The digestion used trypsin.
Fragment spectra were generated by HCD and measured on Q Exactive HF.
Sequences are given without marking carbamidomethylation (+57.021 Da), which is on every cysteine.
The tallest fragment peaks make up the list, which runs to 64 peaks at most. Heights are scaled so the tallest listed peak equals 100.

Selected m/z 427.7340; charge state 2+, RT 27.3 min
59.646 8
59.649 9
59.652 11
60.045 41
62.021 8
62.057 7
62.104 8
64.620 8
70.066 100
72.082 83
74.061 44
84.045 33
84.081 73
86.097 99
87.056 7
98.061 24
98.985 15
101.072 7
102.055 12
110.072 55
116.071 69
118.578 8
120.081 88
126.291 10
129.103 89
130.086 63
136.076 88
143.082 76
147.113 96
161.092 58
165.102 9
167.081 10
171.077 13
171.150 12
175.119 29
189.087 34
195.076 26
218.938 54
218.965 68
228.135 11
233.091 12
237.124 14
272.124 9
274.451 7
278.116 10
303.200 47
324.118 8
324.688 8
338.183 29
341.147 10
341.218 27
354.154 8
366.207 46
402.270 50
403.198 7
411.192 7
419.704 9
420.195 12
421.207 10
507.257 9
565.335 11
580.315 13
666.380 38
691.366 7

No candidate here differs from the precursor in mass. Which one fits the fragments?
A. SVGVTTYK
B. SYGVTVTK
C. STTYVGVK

C fits best. Number of matched b and y ions: 1 for A, 1 for B and 6 for C.

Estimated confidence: 99%
Ion assignments: 60.045 a1; 72.082 imm V; 74.061 imm T; 84.081 imm K-17; 129.103 y1-18; 130.086 y1-17; 136.076 imm Y; 147.113 y1; 161.092 a2; 171.077 b2-18; 189.087 b2; 272.124 b3-18; 303.200 y3; 324.688 y6-18^2+; 402.270 y4; 421.207 internal TYVG; 565.335 y5; 666.380 y6